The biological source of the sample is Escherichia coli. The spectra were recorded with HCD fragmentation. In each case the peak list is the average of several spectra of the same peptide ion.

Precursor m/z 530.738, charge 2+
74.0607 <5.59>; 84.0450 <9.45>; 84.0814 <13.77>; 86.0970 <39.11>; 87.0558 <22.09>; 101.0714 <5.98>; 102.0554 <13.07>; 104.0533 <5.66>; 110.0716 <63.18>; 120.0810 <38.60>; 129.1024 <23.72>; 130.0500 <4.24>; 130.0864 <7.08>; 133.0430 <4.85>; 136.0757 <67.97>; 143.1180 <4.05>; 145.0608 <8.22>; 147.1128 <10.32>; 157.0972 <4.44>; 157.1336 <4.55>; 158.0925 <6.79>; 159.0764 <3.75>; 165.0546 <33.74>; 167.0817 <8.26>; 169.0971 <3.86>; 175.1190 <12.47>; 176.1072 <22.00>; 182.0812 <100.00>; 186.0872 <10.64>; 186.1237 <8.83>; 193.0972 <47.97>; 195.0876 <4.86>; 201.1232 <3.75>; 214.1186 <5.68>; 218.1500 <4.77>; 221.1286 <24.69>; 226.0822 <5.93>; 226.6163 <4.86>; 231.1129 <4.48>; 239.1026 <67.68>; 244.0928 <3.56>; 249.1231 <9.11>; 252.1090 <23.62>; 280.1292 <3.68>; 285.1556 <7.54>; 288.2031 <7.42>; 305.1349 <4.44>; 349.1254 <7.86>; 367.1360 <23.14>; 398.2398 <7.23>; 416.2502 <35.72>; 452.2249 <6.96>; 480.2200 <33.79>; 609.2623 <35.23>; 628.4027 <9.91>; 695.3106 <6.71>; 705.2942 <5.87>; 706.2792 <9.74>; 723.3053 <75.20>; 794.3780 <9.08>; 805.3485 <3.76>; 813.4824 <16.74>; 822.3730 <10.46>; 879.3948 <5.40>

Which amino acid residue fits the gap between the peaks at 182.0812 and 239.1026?
Measured gap 57.0214 versus residue mass 57.0215: a match to glycine (G).

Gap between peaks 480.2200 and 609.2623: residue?
Measured gap 129.0423 versus residue mass 129.0426: a match to glutamate (E).

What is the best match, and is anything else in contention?
HNDLENVGY, confident, 99%

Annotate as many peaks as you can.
{"182.0812": "y1", "239.1026": "y2", "252.1090": "b2", "367.1360": "b3", "480.2200": "b4", "609.2623": "b5", "305.1349": "b5++", "723.3053": "b6", "822.3730": "b7", "879.3948": "b8", "349.1254": "b3-H2O", "705.2942": "b6-H2O", "706.2792": "b6-NH3", "805.3485": "b7-NH3", "452.2249": "a4", "695.3106": "a6", "794.3780": "a7", "129.1024": "internal-VG-CO", "157.0972": "internal-VG", "186.1237": "internal-NV-CO", "214.1186": "internal-NV", "226.0822": "internal-EN-H2O", "244.0928": "internal-EN", "84.0450": "immonium E-H2O", "86.0970": "immonium L/I", "87.0558": "immonium N", "102.0554": "immonium E", "110.0716": "immonium H", "136.0757": "immonium Y"}